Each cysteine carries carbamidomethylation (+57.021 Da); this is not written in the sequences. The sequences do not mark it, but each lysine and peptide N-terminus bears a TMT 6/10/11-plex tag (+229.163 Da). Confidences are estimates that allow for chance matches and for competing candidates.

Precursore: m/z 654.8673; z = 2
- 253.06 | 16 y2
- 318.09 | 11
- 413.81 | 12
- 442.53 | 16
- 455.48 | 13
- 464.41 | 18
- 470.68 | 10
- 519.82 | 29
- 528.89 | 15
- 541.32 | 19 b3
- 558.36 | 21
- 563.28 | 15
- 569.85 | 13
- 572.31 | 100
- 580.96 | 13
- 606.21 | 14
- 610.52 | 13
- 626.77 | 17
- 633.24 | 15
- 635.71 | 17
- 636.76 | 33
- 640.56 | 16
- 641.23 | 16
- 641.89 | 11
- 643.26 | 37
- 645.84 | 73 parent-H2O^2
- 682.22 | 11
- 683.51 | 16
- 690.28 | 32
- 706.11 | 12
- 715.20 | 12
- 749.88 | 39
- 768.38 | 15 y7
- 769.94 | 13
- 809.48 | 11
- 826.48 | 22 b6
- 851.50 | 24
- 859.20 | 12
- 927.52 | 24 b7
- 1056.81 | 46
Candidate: IVVGDLTESF [almost certain]
Modified residues: only the fixed ones
Molecular formula: C57[13C]4H98N11[15N]O19
Calculated monoisotopic mass: 1307.7176 Da
Error: +1.9 ppm
Matched intensity: 19%
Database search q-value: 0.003
Source protein: Pre-mRNA-splicing factor RSE1 (PAPYR_6125, A0ABQ8UH97)
Position in protein: 1006-1015
Observed mass: 1307.720 Da
Termini: one end was not made by the enzyme
Order not fixed by the main ion series: I1-V3, G4-L6, S9-F10

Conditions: organism=Paratrimastix pyriformis. Recorded for this sample: material: cells; tmt channels: differential centrifugation subcellular fractions (LOPIT). Peptides were generated by digestion with trypsin. Acquisition details: instrument Orbitrap Fusion, fragmentation CID. Expect fragment mass errors of up to 0.5 m/z.